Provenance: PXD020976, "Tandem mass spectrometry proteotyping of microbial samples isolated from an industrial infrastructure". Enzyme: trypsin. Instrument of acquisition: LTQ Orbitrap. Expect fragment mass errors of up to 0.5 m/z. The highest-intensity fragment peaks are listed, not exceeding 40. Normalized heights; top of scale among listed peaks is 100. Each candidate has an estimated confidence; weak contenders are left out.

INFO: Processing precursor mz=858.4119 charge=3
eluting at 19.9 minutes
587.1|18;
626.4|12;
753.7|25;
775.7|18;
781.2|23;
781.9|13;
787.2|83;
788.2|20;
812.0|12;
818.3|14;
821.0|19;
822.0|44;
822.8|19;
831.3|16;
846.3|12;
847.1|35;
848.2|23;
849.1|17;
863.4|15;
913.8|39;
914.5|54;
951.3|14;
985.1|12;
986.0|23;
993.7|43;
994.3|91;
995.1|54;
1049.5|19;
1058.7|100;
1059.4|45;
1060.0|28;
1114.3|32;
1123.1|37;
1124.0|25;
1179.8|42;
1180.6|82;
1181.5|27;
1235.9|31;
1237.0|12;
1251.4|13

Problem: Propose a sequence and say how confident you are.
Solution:
1. LTNEEC(+57.02)TPYTIHYAYDTVALAK (0.99)

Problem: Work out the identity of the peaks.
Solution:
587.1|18 [b5];
626.4|12 [y11 2+];
753.7|25 [?];
775.7|18 [?];
781.2|23 [?];
781.9|13 [?];
787.2|83 [y20 3+];
788.2|20 [?];
812.0|12 [b13 2+];
818.3|14 [?];
821.0|19 [y21 3+];
822.0|44 [?];
822.8|19 [?];
831.3|16 [b7-NH3];
846.3|12 [?];
847.1|35 [?];
848.2|23 [?];
849.1|17 [?];
863.4|15 [y15 2+ or y8-NH3];
913.8|39 [y16 2+];
914.5|54 [?];
951.3|14 [?];
985.1|12 [y17-H2O 2+];
986.0|23 [?];
993.7|43 [?];
994.3|91 [y17 2+];
995.1|54 [?];
1049.5|19 [?];
1058.7|100 [y18 2+];
1059.4|45 [?];
1060.0|28 [?];
1114.3|32 [y10];
1123.1|37 [y19 2+];
1124.0|25 [?];
1179.8|42 [?];
1180.6|82 [?];
1181.5|27 [?];
1235.9|31 [?];
1237.0|12 [?];
1251.4|13 [?]

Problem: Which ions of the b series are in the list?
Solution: b5 and b13.

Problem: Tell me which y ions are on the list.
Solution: y10, y11, y16, y17, y18, y19, y20 and y21.